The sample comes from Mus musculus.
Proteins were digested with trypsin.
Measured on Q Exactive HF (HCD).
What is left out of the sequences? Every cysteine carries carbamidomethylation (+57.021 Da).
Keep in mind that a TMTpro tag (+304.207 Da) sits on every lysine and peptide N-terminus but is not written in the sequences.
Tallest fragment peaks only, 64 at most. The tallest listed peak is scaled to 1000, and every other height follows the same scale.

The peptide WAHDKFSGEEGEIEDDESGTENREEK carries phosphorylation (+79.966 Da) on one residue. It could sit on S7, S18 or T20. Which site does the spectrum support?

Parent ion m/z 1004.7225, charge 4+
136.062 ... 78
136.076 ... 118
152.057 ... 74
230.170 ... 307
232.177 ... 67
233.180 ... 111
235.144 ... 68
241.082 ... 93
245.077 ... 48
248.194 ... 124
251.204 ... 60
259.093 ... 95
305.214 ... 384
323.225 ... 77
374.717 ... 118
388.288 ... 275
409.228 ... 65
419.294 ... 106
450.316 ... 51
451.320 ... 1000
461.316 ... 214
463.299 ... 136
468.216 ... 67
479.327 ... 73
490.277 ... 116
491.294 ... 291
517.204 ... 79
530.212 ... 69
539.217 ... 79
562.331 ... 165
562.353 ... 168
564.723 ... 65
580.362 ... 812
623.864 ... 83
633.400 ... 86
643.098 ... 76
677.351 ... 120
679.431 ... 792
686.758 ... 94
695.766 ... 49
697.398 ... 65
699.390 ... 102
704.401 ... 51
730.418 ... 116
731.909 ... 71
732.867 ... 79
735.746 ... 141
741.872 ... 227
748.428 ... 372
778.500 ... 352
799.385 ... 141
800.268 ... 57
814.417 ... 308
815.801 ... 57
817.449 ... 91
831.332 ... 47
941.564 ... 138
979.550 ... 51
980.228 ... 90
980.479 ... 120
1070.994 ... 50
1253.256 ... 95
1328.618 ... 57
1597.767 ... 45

The assignment to S7 agrees with y9 2+ at 677.351, y10 2+ at 741.872 and y11 2+ at 799.385, while the assignment to S18 does not. The evidence from y9 2+ at 677.351, y10 2+ at 741.872 and y11 2+ at 799.385 fits S7 and not T20. The site is S7, that is, WAHDKFS(+79.97)GEEGEIEDDESGTENREEK.

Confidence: 99%
Ions assigned: 241.08 [internal EE-H2O], 245.08 [internal ED], 259.09 [internal EE], 305.21 [whole tag], 451.32 [y1], 463.30 [a1], 490.28 [y5 2+], 491.29 [b1], 562.33 [b2], 562.35 [y2-H2O], 580.36 [y2], 623.86 [b5 2+], 677.35 [y9 2+], 697.40 [b6 2+], 699.39 [b3], 731.91 [b7-H3PO4 2+], 732.87 [y10-H2O 2+], 741.87 [y10 2+], 799.39 [y11 2+], 814.42 [b4], 979.55 [y5], 980.23 [precursor-H3PO4 4+], 980.48 [precursor-H3PO4 4+ isotope], 1070.99 [y16 2+], 1597.77 [y11]